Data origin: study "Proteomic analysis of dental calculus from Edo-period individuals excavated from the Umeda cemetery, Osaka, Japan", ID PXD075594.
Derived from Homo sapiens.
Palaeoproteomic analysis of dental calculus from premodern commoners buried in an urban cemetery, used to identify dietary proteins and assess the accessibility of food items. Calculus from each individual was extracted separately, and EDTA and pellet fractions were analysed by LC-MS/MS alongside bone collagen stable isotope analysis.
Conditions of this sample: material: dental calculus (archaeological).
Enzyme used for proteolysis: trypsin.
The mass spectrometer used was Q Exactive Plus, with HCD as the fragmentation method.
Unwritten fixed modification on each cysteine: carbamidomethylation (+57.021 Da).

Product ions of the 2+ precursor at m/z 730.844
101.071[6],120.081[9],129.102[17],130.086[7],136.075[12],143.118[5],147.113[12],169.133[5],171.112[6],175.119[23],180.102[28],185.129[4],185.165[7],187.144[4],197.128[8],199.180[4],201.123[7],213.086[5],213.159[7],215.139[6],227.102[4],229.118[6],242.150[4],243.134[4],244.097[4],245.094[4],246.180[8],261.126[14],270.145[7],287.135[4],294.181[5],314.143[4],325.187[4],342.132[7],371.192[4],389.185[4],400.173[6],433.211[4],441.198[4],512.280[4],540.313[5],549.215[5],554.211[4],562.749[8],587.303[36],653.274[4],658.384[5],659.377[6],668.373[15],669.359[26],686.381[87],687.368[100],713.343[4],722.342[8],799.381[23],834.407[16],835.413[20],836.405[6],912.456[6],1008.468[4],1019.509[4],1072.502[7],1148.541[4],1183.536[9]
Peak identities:
| m/z | ion |
|---|---|
| 101.07 | imm(Q) |
| 129.10 | y(1)-H2O |
| 130.09 | y(1)-NH3 |
| 147.11 | y(1) |
| 197.13 | b(2)-CH4SO |
| 246.18 | y(2) |
| 261.13 | b(2) |
| 325.19 | b(3)-CH4SO |
| 389.19 | b(3) |
| 549.22 | b(4) |
| 587.30 | y(5) |
| 799.38 | y(7) |
| 1072.50 | y(9) |
| 1183.54 | y(10)-NH3 |
Plausible peptides:
* LM[Oxidation]QCLPN[Deamidated]PEDVK [confident]
Molecular formula: C61H101N15O22S2
Monoisotopic mass: 1459.6687 Da
Protein: C4b-binding protein alpha chain (C4BPA, P04003)
Protein positions: 555-566
Taxon: Homo sapiens
Observed mass: 1459.673 Da
Residues the ladder does not order: L1-M2, P6-N7, P8-D10